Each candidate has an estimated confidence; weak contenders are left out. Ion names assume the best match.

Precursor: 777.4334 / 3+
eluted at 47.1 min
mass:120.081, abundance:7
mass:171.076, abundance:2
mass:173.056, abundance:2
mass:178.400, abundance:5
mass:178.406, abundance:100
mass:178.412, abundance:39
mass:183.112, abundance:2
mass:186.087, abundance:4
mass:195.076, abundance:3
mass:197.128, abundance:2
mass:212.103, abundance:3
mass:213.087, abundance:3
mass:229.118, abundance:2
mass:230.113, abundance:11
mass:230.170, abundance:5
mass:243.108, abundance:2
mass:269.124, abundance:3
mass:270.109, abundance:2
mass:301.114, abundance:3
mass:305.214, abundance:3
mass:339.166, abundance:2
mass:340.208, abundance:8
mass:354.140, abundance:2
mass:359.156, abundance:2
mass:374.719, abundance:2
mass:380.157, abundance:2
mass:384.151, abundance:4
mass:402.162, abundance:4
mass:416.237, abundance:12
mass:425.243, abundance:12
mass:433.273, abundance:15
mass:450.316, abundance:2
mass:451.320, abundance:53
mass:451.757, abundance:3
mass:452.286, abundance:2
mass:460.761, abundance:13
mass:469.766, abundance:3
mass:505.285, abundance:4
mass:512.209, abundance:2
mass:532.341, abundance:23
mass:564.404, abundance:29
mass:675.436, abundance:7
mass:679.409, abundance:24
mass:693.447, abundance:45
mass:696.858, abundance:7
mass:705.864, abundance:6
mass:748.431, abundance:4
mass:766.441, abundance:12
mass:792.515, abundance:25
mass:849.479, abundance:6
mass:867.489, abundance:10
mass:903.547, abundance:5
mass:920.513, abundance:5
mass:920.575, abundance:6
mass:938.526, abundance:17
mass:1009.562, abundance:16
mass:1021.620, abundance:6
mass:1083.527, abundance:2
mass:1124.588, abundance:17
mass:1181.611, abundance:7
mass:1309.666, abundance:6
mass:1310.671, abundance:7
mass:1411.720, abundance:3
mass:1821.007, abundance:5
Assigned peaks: 451.320 y1 +K(+304.21); 564.404 y2 +I; 693.447 y3 +E; 792.515 y4 +V; 920.575 y5 +Q; 1021.620 y6 +T; 433.273 b1 +(+304.21)-Q; 532.341 b2 +V; 679.409 b3 +F; 766.441 b4 +S; 867.489 b5 +T; 938.526 b6 +A; 1009.562 b7 +A; 1124.588 b8 +D; 1181.611 b9 +G; 1309.666 b10 +Q; 675.436 y3-H2O; 903.547 y5-NH3; 748.431 b4-H2O; 849.479 b5-H2O; 920.513 b6-H2O; 173.056 DG internal; 186.087 GQ internal; 212.103 QT-H2O internal; 229.118 VE internal; 230.113 QT internal; 301.114 DGQ internal; 359.156 TAAD internal; 402.162 DGQT internal; 120.081 imm(F); 305.214 whole tag; 1310.671 b10 13C
Top candidate: (+304.21)-QVFSTAADGQTQVEIK(+304.21), almost certain, 99%
Molecular formula: C90[13C]14H170N22[15N]4O33
Share of listed intensity explained: 59%
Bonds covered: 15 of 15
Protein match: Stress-70 protein, mitochondrial (HSPA9, P38646)
Position in protein: 470-485
Specificity: one end was not made by the enzyme
Residues whose order the peaks leave open: none

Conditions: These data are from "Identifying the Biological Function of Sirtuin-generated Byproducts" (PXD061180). The sample was sourced from Homo sapiens. Conditions of this sample: strain: HCT116; material: cell lysate; extract: soluble fraction after 48-58 °C heat gradient; multiplexed treatments: water control, O-acetyl-ADP-ribose, ADP-ribose, nicotinamide, NAD, AMP (1 mM each). Enzyme: trypsin. Precursors were fragmented using HCD; instrument: Orbitrap Fusion Lumos.